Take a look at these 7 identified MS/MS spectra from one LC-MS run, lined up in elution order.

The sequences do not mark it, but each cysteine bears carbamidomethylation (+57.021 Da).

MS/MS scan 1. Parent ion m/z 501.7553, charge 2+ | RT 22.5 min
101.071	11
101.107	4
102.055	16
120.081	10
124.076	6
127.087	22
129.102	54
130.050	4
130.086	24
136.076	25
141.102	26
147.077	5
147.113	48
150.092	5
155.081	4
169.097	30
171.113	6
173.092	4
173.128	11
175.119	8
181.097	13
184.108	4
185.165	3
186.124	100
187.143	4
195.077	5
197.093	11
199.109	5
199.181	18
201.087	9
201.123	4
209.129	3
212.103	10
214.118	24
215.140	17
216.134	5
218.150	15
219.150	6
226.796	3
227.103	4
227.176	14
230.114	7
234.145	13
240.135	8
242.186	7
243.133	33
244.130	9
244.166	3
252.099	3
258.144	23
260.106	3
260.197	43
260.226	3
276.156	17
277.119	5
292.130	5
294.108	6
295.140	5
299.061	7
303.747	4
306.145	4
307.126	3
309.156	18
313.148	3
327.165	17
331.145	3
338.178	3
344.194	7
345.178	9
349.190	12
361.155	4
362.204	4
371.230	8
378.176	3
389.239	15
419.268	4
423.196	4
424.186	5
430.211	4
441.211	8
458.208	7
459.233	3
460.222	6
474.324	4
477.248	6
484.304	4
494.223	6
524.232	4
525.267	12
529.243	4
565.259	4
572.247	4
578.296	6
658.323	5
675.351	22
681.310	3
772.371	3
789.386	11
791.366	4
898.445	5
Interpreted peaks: 101.07 Q immonium; 101.11 K immonium; 129.10 y1-H2O; 130.09 y1-NH3; 147.11 y1; 186.12 a2; 197.09 b2-NH3; 201.12 y2-NH3; 214.12 b2; 218.15 y2; 295.14 int NPT-H2O; 309.16 int PTQ-H2O; 313.15 int NPT; 327.17 int PTQ; 331.15 int QMA; 338.18 y6²⁺; 349.19 y3; 361.16 int TQM; 441.21 int NPTQ; 458.21 int PTQM; 460.22 y4-NH3; 477.25 y4; 529.24 int PTQMA; 578.30 y5; 658.32 y6-NH3; 675.35 y6; 772.37 y7-NH3; 789.39 y7
Interpretation: NVNPTQMAK
Confidence in the match: 99%
Other candidates: nothing close
Theoretical neutral mass: 1001.4964 Da
Cleavages seen: 7 of 8
From protein: Signal recognition particle 54 kDa protein (Srp54k, Q8T3P8)
Species: Drosophila melanogaster
Residues whose order the peaks leave open: N1-V2

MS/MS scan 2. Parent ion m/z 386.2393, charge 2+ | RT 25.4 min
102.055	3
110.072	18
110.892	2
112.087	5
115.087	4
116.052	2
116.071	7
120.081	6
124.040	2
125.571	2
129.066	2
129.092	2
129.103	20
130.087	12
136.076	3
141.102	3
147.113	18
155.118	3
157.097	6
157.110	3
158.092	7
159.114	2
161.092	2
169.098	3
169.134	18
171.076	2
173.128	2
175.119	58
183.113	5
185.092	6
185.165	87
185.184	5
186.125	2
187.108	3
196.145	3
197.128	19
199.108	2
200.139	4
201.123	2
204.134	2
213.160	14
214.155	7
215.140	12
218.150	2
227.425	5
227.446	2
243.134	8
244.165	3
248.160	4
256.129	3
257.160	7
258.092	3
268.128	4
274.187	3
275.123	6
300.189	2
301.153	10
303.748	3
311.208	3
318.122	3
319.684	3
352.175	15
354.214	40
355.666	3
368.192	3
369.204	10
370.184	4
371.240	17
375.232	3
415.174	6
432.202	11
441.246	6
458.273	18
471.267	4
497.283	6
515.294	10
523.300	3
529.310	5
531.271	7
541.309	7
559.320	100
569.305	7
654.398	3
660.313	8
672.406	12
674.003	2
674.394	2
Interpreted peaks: 112.09 R-NH3 immonium; 157.10 int SP-CO; 157.11 y1-H2O; 158.09 y1-NH3; 169.13 int PV-CO; 175.12 y1; 185.09 int SP; 185.17 a2; 197.13 int PV; 213.16 b2; 215.14 int IT; 257.16 y2-NH3; 274.19 y2; 354.21 y3-NH3; 371.24 y3; 441.25 y4-NH3; 458.27 y4; 541.31 y5-H2O; 559.32 y5; 654.40 y6-H2O; 672.41 y6
Interpretation: VITSPVR
Confidence in the match: 99%
Other candidates: nothing close
Theoretical neutral mass: 770.4650 Da
Cleavages seen: 6 of 6
From protein: Uncharacterized protein CG45076 (CG45076, C0HK92)
Species: Drosophila melanogaster
Residues whose order the peaks leave open: none

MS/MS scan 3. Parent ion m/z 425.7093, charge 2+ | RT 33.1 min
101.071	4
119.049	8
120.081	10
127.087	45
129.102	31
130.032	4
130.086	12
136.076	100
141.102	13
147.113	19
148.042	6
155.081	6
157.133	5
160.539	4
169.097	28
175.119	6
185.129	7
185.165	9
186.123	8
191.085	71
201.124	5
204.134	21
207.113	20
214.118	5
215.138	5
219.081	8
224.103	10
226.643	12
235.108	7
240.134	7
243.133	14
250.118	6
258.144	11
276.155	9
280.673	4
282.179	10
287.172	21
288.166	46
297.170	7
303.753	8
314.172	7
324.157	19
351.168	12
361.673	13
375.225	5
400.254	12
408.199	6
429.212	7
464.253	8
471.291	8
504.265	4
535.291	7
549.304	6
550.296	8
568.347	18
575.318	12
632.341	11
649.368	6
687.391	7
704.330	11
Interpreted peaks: 129.10 y1-H2O; 130.09 y1-NH3; 147.11 y1; 155.08 b2-CH4SO; 186.12 y2-H2O; 191.09 a2; 204.13 y2; 219.08 b2; 240.13 int APA; 282.18 int PAL; 287.17 y3-CH4SO; 351.17 y3; 400.25 y4-CH4SO; 464.25 y4; 471.29 y5-CH4SO; 535.29 y5; 568.35 y6-CH4SO; 632.34 y6
Interpretation: M[+15.9949]APALM[+15.9949]GK
Confidence in the match: 90%
Other candidates: nothing close
Theoretical neutral mass: 849.4088 Da
Cleavages seen: 6 of 7
Residues whose order the peaks leave open: M1-A2

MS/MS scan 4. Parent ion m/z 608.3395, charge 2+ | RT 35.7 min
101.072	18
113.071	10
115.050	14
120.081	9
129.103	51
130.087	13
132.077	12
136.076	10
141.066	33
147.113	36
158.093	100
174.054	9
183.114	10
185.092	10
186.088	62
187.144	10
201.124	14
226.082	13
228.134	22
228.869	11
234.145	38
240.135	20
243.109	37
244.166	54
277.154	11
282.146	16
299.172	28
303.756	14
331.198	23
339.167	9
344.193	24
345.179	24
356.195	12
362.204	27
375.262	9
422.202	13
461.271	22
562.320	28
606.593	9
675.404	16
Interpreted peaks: 101.07 Q immonium; 129.10 y1-H2O; 130.09 y1-NH3; 147.11 y1; 158.09 a2; 183.11 int TV-H2O; 186.09 b2; 201.12 int TV; 228.13 int LN; 234.15 y2; 243.11 int NQ; 282.15 b3-NH3; 299.17 b3; 344.19 y3-H2O; 345.18 y3-NH3; 356.20 int LNQ; 362.20 y3; 461.27 y4; 562.32 y5; 675.40 y6
Interpretation: NALNQLTVQSK
Confidence in the match: 99%
Other candidates: nothing close
Theoretical neutral mass: 1214.6619 Da
Cleavages seen: 8 of 10
From protein: Alpha-mannosidase (LManII, Q8IPB7)
Species: Drosophila melanogaster
Residues whose order the peaks leave open: N1-A2, N4-Q5

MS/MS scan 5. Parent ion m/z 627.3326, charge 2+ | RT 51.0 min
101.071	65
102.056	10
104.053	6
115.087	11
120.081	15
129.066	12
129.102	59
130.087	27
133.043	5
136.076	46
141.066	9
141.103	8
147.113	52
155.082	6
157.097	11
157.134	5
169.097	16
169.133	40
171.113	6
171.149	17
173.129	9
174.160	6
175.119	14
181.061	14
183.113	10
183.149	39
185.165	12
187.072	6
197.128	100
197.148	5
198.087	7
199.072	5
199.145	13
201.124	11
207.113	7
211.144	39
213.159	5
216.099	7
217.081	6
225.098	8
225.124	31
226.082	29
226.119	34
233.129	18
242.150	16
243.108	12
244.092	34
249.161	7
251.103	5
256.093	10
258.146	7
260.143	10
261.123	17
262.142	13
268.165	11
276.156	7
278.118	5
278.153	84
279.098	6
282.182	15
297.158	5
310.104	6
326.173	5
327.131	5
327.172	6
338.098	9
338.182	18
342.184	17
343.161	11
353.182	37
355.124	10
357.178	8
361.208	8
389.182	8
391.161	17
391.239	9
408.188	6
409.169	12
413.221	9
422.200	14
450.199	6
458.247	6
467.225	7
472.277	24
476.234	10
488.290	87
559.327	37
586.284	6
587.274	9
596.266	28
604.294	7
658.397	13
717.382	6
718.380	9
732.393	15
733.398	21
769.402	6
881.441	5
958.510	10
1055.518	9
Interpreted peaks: 101.07 Q immonium; 102.06 E immonium; 104.05 M immonium; 129.10 y1-H2O; 130.09 y1-NH3; 147.11 y1; 197.13 a2; 207.11 b2-H2O; 225.12 b2; 260.14 y2-H2O; 261.12 y2-NH3; 268.17 int VAP; 278.15 y2; 282.18 int API; 342.18 int PIM; 343.16 int NEV; 353.18 b3; 391.24 y3; 413.22 int APIM; 450.20 b4-NH3; 467.23 b4; 488.29 y4; 559.33 y5; 596.27 b5; 658.40 y6
Interpretation: [-17.0265]-QLQNEVAPIMK
Confidence in the match: 99%
Other candidates: nothing close
Theoretical neutral mass: 1252.6486 Da
Cleavages seen: 9 of 10
From protein: Eukaryotic translation initiation factor 3 subunit E (eIF3e, O77410)
Species: Drosophila melanogaster
Residues whose order the peaks leave open: Q1-L2
Further peaks fit a co-eluting peptide: VGTDYIQDVDK/2 at m/z 626.81, with 157.10 b2; 258.15 b3; 262.14 y2; 361.21 y3; 476.23 y4; 604.29 y5; 717.38 y6

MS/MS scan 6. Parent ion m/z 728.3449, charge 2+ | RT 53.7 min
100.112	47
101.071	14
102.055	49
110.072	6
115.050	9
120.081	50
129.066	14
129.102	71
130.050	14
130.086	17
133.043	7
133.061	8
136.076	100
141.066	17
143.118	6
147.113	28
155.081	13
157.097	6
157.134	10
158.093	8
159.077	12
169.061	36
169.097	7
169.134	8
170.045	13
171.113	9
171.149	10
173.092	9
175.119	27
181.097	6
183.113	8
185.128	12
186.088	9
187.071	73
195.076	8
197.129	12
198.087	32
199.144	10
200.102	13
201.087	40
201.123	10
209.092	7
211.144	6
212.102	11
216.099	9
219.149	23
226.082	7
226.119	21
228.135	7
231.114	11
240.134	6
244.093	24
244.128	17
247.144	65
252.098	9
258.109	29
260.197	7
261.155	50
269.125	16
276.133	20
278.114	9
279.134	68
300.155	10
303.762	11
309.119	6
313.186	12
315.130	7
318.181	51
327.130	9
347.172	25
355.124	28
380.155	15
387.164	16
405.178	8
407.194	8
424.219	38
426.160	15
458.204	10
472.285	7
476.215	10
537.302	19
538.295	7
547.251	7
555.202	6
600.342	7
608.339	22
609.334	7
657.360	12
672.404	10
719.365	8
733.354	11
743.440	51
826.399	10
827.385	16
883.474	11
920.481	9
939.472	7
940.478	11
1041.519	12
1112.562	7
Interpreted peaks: 101.07 Q immonium; 102.06 a1; 120.08 F immonium; 129.10 y1-H2O; 130.09 y1-NH3; 136.08 Y immonium; 147.11 y1; 159.08 a2; 169.06 b2-H2O; 187.07 b2; 216.10 a3; 226.08 b3-H2O; 244.09 b3; 244.13 y2-NH3; 258.11 int GEA; 261.16 y2; 313.19 int QAL; 315.13 int GGEA; 347.17 int FQA; 355.12 b4-H2O; 387.16 int EFQ-H2O; 405.18 int EFQ; 407.19 y3-NH3; 424.22 y3; 426.16 b5-H2O; 476.22 int AEFQ; 537.30 y4; 555.20 b6-H2O; 608.34 y5; 719.37 y6-NH3; 883.47 y7
Interpretation: EGGEAEFQALYNK
Confidence in the match: 90%
Other candidates: nothing close
Theoretical neutral mass: 1454.6678 Da
Cleavages seen: 8 of 12
From protein: Aminopeptidase (Dmel\CG31198, Q8IN25)
Species: Drosophila melanogaster
Residues whose order the peaks leave open: E1-G2, E4-E6, F7-Q8

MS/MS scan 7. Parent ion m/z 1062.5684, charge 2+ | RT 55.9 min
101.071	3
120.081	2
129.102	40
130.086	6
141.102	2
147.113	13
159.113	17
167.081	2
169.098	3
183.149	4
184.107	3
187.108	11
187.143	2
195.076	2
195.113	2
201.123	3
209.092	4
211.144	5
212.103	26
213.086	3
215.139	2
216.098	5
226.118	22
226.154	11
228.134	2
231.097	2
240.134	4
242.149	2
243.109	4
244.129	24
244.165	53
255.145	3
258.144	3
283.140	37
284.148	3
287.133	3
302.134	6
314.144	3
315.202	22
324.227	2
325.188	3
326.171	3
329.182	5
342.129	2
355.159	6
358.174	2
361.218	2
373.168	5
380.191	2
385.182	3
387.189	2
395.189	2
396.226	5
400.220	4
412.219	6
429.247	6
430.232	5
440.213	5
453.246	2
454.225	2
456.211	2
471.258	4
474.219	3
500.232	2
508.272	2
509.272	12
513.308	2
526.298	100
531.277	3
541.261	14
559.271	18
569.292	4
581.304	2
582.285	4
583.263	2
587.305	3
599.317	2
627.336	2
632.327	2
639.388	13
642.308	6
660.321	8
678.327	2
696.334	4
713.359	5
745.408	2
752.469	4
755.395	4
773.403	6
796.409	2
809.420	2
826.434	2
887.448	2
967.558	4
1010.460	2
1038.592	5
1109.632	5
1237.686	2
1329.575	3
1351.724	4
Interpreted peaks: 101.07 Q immonium; 129.10 y1-H2O; 130.09 y1-NH3; 147.11 y1; 159.11 a2; 169.10 b2-H2O; 183.15 int LP-CO; 184.11 int PN-CO; 187.11 b2; 187.14 int TL-CO; 211.14 int LP; 212.10 int PN; 213.09 int ET-H2O; 215.14 int TL; 216.10 int SQ; 226.15 y2-H2O; 228.13 int LN; 231.10 int ET; 240.13 int KE-H2O; 242.15 int QL; 243.11 int NQ; 244.13 int DK; 244.17 y2; 258.14 int KE; 283.14 int PNA; 287.13 int ASQ; 302.13 b3; 314.14 int NQA; 315.20 y3; 324.23 int LLP; 325.19 int LPN; 329.18 int TLN; 358.17 int QAAS; 380.19 int PNAP; 385.18 int NQAA; 396.23 int LPNA; 400.22 int ASQL; 412.22 b4-H2O; 429.25 y4; 430.23 b4; 474.22 int DKET; 509.27 y5-NH3; 526.30 y5; 531.28 a5; 541.26 b5-H2O; 559.27 b5; 632.33 a6; 639.39 y6; 642.31 b6-H2O; 660.32 b6; 678.33 b13-NH3²⁺; 745.41 a7; 752.47 y7; 755.40 b7-H2O; 773.40 b7; 887.45 b8; 967.56 y9; 1038.59 y10; 1109.63 y11; 1237.69 y12; 1351.72 y13
Interpretation: SVDKETLNQAASQLLPNAPK
Confidence in the match: 99%
Other candidates: nothing close
Theoretical neutral mass: 2123.1222 Da
Cleavages seen: 17 of 19
Residues whose order the peaks leave open: S1-V2, S12-Q13

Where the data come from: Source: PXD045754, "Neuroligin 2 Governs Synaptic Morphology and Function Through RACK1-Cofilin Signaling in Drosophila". Sample organism: Drosophila melanogaster. The study asks how Drosophila Neuroligin 2 (DNlg2) controls F-actin assembly at the neuromuscular junction. Mass spectrometry was used to find DNlg2-interacting proteins. One experiment used GFP-Trap pull-down of EGFP-tagged DNlg2 against a GFP-only control. The other used GST pull-downs of the extracellular and intracellular DNlg2 fragments incubated with adult fly head lysate. Recorded for this sample: extract: affinity pull-down. Digest: trypsin. Spectra were acquired by HCD fragmentation; the instrument was Q Exactive.